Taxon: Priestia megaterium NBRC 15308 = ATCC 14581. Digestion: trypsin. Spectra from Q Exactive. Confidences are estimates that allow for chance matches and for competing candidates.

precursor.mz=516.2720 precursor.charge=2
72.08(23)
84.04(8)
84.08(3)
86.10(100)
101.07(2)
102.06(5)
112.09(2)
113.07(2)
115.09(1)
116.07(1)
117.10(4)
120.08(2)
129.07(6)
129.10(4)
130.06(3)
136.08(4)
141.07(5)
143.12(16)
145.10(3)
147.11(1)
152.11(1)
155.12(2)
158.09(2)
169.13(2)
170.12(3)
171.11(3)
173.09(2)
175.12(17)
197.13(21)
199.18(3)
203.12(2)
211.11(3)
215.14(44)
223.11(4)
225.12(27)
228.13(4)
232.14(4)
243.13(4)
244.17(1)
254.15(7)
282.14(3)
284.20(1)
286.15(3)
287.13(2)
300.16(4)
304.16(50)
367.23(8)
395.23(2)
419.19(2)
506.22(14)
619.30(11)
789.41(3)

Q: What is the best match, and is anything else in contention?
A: ELGLISDER (0.99)

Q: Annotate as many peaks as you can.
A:
E-H2O immonium: 84.04
L/I immonium: 86.10
a1: 102.06
R-NH3 immonium: 112.09
int LG-CO: 143.12
y1-NH3: 158.09
int LG: 171.11
y1: 175.12
a2: 215.14
b2-H2O: 225.12
b2: 243.13
b3-H2O: 282.14
int LGL: 284.20
y2-H2O: 286.15
y2-NH3: 287.13
b3: 300.16
y2: 304.16
b4-H2O: 395.23
y3: 419.19
y4: 506.22
y5: 619.30
y7: 789.41

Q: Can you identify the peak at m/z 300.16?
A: m/z: 300.16 | Ion: b3 | Description: the first 3 residues (ELG), charge 1+

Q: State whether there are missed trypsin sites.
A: No.

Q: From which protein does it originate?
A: tRNA uridine 5-carboxymethylaminomethyl modification enzyme MnmG (gidA, A0A0B6AUX7), residues 454 to 462.

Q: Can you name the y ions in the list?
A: y1, y2, y3, y4, y5 and y7.